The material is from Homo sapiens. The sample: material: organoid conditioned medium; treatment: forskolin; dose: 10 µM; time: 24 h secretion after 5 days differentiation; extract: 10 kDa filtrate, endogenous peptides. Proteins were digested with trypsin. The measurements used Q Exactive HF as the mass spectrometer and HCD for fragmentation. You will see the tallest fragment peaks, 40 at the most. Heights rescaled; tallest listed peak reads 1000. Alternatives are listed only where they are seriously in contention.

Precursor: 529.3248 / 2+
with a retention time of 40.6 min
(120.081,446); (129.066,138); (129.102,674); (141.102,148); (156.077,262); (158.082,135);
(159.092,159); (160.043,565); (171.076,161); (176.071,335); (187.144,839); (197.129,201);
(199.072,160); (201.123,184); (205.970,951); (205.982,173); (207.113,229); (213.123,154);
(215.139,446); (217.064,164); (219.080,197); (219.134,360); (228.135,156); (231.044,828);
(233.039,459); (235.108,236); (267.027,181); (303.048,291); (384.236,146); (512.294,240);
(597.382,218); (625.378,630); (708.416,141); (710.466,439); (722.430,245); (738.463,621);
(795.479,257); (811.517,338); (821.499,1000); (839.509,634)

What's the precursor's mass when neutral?
1056.635 Da, obtained as 2 × (m/z − 1.00728).

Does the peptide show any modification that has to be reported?
Nope.

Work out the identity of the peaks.
- y2 +LS, 219.134
- b2 +VQ, 228.135
- b3 +R, 384.236
- b4 +Q, 512.294
- b5 +L, 625.378
- b6 +L, 738.463
- b7 +T, 839.509
- y2-H2O, 201.123
- b7-H2O, 821.499
- a5, 597.382
- a6, 710.466
- a7, 811.517

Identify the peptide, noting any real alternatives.
VQRQLLTLS [very strong]

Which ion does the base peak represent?
m/z 821.499 represents b7-H2O, namely the first 7 residues (VQRQLLT), charge 1+ after loss of water.

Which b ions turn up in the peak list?
b2, b3, b4, b5, b6 and b7.